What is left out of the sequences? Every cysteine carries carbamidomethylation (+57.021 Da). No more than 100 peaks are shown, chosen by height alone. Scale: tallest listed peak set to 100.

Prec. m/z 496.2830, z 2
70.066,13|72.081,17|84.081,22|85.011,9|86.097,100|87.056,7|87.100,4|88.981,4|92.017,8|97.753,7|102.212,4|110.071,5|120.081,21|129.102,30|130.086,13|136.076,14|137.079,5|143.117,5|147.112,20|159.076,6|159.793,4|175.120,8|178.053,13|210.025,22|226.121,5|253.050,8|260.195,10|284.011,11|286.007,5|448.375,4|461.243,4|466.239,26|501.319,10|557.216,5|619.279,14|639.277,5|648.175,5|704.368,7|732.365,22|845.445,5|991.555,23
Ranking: {"M(ox)RN(deam)SLLLK": "40%"}
Marked peaks: 147.112 y1, 260.195 y2, 619.279 b5, 732.365 b6, 845.445 b7, 129.102 y1-H2O, 130.086 y1-NH3, 704.368 a6, 991.555 prec, 84.081 imm. K-NH3, 86.097 imm. L/I, 87.100 imm. L/I isotope

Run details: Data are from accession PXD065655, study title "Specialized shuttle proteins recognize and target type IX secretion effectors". The biological source of the sample is Flavobacterium johnsoniae. Recorded for this sample: strain: CJ1827 (streptomycin-resistant derivative of ATCC 17061); material: cell lysate; medium: Casitone Yeast Extract (CYE); extract: anti-GFP co-immunoprecipitation after DSSO cross-linking. Proteolysis was carried out with trypsin. Acquisition was done on Q Exactive Plus. Where isotope peaks gave a fragment's charge, it was converted to its singly charged m/z.